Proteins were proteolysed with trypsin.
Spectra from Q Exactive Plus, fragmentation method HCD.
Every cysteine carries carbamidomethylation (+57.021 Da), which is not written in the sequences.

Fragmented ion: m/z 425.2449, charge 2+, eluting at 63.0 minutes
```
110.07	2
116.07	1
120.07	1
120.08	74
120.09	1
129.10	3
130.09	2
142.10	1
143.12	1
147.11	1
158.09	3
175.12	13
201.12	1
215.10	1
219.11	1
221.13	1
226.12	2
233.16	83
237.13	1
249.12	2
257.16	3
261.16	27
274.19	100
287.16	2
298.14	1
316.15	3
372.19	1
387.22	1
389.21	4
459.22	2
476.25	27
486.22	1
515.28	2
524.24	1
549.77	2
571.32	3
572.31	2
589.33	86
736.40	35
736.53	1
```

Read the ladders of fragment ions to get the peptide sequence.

With m/z 425.2449 and charge 2+, the precursor has a neutral mass of 848.475 Da.

The y series is read from the C-terminus and starts from water plus a proton (19.018):
y1 175.12: +156.10 = R
y2 274.19: +99.07 = V
y3 389.21: +115.02 = D
y4 476.25: +87.04 = S
y5 589.33: +113.08 = L/I
y6 736.40: +147.07 = F
What is left from the last y ion to MH+: 113.08 = L/I

LFLSDVR, calculated mass 848.476 Da, is the peptide that was matched. The ladders do not distinguish L from I.

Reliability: confident
Labelled peaks: 120.08: immonium F | 158.09: y1-NH3 | 175.12: y1 | 201.12: internal-LS | 215.10: internal-DV | 233.16: a2 | 257.16: y2-NH3 | 261.16: b2 | 274.19: y2 | 298.14: internal-LSD-H2O | 316.15: internal-LSD | 372.19: y3-NH3 | 389.21: y3 | 459.22: y4-NH3 | 476.25: y4 | 571.32: y5-H2O | 572.31: y5-NH3 | 589.33: y5 | 736.40: y6